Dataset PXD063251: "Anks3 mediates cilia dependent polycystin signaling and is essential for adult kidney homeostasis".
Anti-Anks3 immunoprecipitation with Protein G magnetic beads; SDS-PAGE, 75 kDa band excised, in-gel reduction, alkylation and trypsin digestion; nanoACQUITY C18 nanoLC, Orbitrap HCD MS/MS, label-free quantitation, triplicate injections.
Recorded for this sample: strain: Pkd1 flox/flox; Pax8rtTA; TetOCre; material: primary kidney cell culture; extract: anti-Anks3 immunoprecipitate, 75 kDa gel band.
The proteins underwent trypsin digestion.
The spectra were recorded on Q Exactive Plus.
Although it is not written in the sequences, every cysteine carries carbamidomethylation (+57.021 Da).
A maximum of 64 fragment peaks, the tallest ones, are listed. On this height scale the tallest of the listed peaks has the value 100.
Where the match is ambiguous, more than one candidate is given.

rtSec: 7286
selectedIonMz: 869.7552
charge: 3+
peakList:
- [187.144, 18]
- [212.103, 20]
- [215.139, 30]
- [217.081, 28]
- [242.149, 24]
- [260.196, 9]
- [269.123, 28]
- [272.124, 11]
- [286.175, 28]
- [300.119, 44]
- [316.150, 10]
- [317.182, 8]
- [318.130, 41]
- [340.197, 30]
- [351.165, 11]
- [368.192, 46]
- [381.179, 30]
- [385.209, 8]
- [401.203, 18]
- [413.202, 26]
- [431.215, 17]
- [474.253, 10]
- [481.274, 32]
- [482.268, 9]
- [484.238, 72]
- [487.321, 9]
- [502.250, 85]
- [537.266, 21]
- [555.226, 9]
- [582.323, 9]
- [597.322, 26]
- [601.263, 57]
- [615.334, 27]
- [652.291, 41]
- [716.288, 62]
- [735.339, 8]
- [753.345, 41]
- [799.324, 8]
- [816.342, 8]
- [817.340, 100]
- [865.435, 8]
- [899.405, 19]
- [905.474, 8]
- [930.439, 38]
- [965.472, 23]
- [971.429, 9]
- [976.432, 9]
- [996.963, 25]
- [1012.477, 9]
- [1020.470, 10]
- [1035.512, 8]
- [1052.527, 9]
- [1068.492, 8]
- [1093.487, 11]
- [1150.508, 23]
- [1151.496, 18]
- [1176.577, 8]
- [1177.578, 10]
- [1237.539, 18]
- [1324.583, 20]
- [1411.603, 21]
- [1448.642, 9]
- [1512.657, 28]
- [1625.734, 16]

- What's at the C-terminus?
  Lysine, i.e. K.

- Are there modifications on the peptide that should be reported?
  Yes. Reportable: deamidation on N20 and oxidation on M23.

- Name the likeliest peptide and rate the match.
  TDTIAIPNGVITSSSGYITN[Deamidated]GYM[Oxidation]SK, very strong, 99%

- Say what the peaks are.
  381.18: y3
601.26: y5
716.29: y6
817.34: y7
1093.49: y9
1150.51: y10
1237.54: y11
1411.60: y13
1512.66: y14
1625.73: y15
996.96: y19 2+
217.08: b2
318.13: b3
431.22: b4
502.25: b5
615.33: b6
317.18: y3-CH4SO
537.27: y5-CH4SO
652.29: y6-CH4SO
753.35: y7-CH4SO
799.32: y7-H2O
300.12: b3-H2O
413.20: b4-H2O
484.24: b5-H2O
597.32: b6-H2O
865.44: b9-H2O
474.25: a5
187.14: TI-CO internal
212.10: PN internal
215.14: TI internal
269.12: PNG internal
286.18: TIA internal
368.19: PNGV internal
401.20: DTIA internal
481.27: PNGVI internal
582.32: PNGVIT internal